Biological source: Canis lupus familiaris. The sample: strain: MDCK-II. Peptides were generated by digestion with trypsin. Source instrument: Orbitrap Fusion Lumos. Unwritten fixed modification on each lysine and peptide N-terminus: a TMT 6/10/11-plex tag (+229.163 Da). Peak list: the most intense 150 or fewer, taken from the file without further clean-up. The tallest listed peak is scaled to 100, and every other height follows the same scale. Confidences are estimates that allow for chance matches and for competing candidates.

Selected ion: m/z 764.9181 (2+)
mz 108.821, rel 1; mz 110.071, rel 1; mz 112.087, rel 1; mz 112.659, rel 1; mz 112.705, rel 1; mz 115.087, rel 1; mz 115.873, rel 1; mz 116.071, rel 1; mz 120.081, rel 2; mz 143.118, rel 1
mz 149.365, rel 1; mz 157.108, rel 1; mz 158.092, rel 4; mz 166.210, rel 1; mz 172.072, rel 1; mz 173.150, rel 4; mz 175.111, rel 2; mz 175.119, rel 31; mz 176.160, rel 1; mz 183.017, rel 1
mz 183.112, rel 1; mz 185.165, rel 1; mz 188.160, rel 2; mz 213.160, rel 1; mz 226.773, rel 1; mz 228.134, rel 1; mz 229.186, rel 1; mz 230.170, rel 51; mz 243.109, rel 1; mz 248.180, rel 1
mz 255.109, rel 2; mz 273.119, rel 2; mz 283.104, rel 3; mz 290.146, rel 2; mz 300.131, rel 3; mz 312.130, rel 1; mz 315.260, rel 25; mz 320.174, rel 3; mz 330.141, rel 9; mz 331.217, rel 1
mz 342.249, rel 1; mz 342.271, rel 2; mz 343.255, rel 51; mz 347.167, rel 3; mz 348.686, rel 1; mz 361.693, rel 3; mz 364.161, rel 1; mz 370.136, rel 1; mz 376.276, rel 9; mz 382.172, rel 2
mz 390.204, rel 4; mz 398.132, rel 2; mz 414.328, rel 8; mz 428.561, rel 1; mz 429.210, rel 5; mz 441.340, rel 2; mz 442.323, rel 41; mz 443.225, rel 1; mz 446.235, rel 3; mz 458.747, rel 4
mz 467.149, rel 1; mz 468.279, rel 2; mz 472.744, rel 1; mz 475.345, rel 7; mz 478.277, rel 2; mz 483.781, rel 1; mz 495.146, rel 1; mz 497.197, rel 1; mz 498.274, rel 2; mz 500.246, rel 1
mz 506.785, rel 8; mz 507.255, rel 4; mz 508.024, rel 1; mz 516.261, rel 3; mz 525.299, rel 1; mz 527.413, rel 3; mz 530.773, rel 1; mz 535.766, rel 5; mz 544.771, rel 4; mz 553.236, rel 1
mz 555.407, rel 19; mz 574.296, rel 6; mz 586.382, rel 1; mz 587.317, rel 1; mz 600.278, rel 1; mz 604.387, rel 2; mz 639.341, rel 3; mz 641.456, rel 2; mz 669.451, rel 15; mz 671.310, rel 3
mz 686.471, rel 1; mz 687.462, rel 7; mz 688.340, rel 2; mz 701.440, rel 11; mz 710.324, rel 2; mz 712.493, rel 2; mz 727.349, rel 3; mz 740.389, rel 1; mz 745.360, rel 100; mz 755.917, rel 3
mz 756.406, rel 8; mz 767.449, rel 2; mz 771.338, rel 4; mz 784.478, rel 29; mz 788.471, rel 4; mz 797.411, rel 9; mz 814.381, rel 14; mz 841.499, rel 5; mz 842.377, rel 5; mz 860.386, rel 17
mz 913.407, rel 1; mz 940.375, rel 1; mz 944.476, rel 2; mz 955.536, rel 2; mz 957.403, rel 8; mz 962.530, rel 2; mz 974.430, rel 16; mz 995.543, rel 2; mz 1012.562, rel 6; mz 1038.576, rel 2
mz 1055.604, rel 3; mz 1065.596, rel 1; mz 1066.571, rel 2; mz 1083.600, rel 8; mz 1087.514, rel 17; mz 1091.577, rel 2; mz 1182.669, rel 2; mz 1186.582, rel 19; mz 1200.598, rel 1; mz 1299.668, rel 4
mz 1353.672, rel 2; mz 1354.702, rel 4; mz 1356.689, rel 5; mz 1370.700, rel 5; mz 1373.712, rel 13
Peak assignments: [(745.360, "y8"), (230.170, "cleaved tag"), (343.255, "b1"), (442.323, "b2"), (175.119, "y1"), (784.478, "b5"), (315.260, "a1"), (555.407, "b3"), (1186.582, "y12"), (860.386, "y9"), (1087.514, "y11"), (974.430, "y10"), (669.451, "b4"), (330.141, "y3-NH3"), (414.328, "a2"), (756.406, "parent-NH3^2"), (1083.600, "b9"), (957.403, "y10-NH3"), (574.296, "y6"), (1012.562, "b8"), (429.210, "y4-NH3"), (842.377, "y9-H2O"), (841.499, "b6"), (158.092, "y1-NH3"), (527.413, "a3"), (1055.604, "a9"), (446.235, "y4"), (727.349, "y8-H2O"), (755.917, "parent-H2O^2"), (347.167, "y3"), (300.131, "int GNGA"), (671.310, "y7-NH3"), (1182.669, "b10"), (273.119, "y2-NH3"), (955.536, "b7"), (1066.571, "b9-NH3"), (290.146, "y2"), (767.449, "b5-NH3"), (688.340, "y7"), (995.543, "b8-NH3"), (641.456, "a4"), (112.087, "imm. R-NH3"), (1065.596, "b9-H2O"), (243.109, "int NGA"), (157.108, "y1-H2O"), (500.246, "y5-NH3"), (185.165, "int VI-CO"), (172.072, "int GN"), (213.160, "int VI"), (228.134, "int IN")]
Leading candidate: LVINN[+0.9840]GNGAVGDR
P(correct): 99%
Could also be: n/a
Monoisotopic mass: 1527.8208 Da
Bonds covered: 12 of 12
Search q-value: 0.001
Protein's organism: Canis lupus
Precursor neutral mass: 1527.822 Da